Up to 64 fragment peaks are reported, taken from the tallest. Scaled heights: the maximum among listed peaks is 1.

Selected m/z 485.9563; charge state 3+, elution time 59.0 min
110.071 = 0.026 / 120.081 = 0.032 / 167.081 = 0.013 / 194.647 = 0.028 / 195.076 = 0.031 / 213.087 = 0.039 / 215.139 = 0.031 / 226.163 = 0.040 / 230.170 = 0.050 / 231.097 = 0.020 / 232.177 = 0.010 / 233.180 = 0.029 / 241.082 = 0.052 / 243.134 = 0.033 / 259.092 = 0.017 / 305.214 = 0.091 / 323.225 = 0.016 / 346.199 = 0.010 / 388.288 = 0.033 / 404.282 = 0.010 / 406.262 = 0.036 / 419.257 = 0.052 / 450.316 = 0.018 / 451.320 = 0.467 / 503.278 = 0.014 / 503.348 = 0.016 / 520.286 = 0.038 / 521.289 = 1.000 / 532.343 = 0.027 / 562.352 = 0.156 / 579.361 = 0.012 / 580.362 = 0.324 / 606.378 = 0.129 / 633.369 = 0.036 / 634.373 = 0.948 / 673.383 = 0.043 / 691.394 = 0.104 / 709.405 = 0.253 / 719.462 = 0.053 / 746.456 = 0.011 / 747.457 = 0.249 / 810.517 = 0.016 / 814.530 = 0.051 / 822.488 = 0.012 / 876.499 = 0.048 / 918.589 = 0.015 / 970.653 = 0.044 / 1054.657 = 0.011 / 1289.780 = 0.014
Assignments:
y1: 451.320
y1 2+: 226.163
y2: 580.362
y3: 709.405
y4: 822.488
b1: 406.262
b2: 521.289
b3: 634.373
b4: 747.457
b5: 876.499
y2-H2O: 562.352
y3-H2O: 691.394
y3-H2O 2+: 346.199
b2-H2O: 503.278
a3: 606.378
a4: 719.462
internal LE-CO: 215.139
internal EE-CO: 231.097
internal EE-H2O: 241.082
internal LE: 243.134
internal EE: 259.092
cleaved tag: 305.214
Top candidate: [TMTpro]-TDLLEEK[TMTpro], fairly high, 85%; [TMTpro]-TDLIEEK[TMTpro], very low, 15%
Mass alone cannot separate the I and L versions.
Mods: a TMTpro tag on the N-terminus and a TMTpro tag on K7 | Formula: C52[13C]14H112N10[15N]4O21 | Stretches of unproven order: none

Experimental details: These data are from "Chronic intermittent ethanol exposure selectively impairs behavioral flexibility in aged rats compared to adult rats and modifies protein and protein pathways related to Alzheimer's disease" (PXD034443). The biological source of the sample is Rattus norvegicus. Sample details: material: hippocampus; time: young adult (8 weeks old at start); tmt mix: ethanol gavage and water gavage rats; fraction: 20. Proteins were subjected to digestion with trypsin. Acquisition instrument: Q Exactive HF.